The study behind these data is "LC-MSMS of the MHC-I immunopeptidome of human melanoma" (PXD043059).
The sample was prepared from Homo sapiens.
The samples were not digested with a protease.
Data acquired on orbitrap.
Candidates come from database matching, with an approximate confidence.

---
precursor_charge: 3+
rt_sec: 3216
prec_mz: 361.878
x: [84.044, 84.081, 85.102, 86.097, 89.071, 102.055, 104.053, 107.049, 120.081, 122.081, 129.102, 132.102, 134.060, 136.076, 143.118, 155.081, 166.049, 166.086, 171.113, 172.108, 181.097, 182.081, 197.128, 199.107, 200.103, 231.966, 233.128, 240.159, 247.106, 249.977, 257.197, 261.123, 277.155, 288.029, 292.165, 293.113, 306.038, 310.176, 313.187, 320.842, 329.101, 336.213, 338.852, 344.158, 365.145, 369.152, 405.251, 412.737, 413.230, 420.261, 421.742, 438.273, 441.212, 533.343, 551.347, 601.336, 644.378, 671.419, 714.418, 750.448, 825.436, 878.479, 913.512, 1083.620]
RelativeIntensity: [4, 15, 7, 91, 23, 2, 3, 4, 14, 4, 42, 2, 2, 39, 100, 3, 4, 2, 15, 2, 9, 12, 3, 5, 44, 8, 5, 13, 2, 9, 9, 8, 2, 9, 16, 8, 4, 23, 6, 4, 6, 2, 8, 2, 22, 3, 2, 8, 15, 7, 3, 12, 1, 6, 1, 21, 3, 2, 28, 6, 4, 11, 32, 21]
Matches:
* GLAQLYKKY (60%)
* GLAQIYKKY (40%)
Mass alone cannot separate the I and L versions.
Measured neutral mass: 1082.612 Da
Annotation (first sequence):
ion	m/z
y1	182.081
y2	310.176
y3	438.273
y4	601.336
y5	714.418
y6^2	421.742
y7	913.512
b2	171.113
y2-18	292.165
y3-18	420.261
y6-17^2	413.230
a2	143.118
parent	1083.620
AQ-28 internal	172.108
AQ internal	200.103
KK internal	257.197
LY internal	277.155
LAQ internal	313.187
LYK internal	405.251
LYKK internal	533.343
imm(Q-17)	84.044
imm(K-17)	84.081
imm(L/I)	86.097
imm(Y)	136.076